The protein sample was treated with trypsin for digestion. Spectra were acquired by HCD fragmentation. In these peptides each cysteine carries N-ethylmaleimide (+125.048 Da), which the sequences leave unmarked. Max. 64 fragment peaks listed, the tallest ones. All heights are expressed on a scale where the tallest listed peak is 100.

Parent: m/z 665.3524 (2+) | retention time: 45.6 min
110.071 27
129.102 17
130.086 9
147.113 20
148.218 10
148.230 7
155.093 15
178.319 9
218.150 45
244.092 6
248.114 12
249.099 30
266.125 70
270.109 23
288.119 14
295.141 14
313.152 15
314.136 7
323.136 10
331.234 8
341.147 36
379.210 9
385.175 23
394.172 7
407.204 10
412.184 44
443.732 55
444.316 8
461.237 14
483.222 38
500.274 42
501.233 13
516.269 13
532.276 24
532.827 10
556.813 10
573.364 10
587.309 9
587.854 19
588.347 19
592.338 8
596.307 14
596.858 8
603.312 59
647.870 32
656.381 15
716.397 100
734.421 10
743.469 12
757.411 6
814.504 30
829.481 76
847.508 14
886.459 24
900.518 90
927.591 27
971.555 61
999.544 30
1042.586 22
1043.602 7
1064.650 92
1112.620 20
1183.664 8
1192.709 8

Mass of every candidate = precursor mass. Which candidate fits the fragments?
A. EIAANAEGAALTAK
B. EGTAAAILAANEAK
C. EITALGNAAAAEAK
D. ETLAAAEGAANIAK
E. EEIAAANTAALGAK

EGTAAAILAANEAK, option B. b and y ions matched: 2 for A, 12 for B, 2 for C, 3 for D and 2 for E.

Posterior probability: 99%
Peaks accounted for: 716.397 y7; 900.518 y9; 829.481 y8; 971.555 y10; 603.312 y6; 218.150 y2; 412.184 b5-H2O; 483.222 b6-H2O; 341.147 b4-H2O; 532.276 y5; 270.109 b3-H2O; 1042.586 y11; 147.113 y1; 129.102 y1-H2O; 596.307 b7-H2O; 461.237 y4; 288.119 b3; 501.233 b6; 130.086 y1-NH3; 244.092 NE internal
Likely also present: HQHLAGIELIAK [z=2] - 266.125 b2; 331.234 y3; 516.269 b4; 573.364 y5; 587.309 b5; 743.469 y7; 757.411 b7; 814.504 y8; 886.459 b8; 927.591 y9; 999.544 b9; 1064.650 y10; 1112.620 b10; 1183.664 b11; 1192.709 y11